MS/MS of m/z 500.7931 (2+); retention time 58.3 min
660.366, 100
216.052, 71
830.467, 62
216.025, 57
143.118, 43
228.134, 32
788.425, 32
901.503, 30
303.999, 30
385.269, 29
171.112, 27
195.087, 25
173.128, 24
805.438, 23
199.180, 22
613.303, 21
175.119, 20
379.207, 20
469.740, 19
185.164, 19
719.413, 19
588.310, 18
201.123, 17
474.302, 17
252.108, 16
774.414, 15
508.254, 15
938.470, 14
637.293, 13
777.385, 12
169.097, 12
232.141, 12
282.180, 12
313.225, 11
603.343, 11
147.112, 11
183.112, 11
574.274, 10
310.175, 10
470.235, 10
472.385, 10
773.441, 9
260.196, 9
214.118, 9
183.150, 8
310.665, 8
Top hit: VAGIGEVLSR, almost certain
PTMs: none | Error: +0.4 ppm | Explained intensity: 34% | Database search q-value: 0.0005 | Protein: Mitofusin-2 (mfn2, A0A8M2BJP0) | Neutral mass: 999.572 Da
Fragment matches:
  143.12 a2
  171.11 b2
  175.12 y1
  228.13 b3
  474.30 y4
  603.34 y5
  660.37 y6
  773.44 y7
  830.47 y8
  901.50 y9

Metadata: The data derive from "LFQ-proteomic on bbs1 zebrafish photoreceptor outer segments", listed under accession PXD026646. Derived from Danio rerio. The sample: material: photoreceptor outer segments (retina); genotype: bbs1 knockout; time: adult, 5 months; extract: sucrose gradient enriched outer segments. The peptides result from digestion with trypsin. Spectra were acquired by HCD fragmentation; the instrument was Q Exactive HF.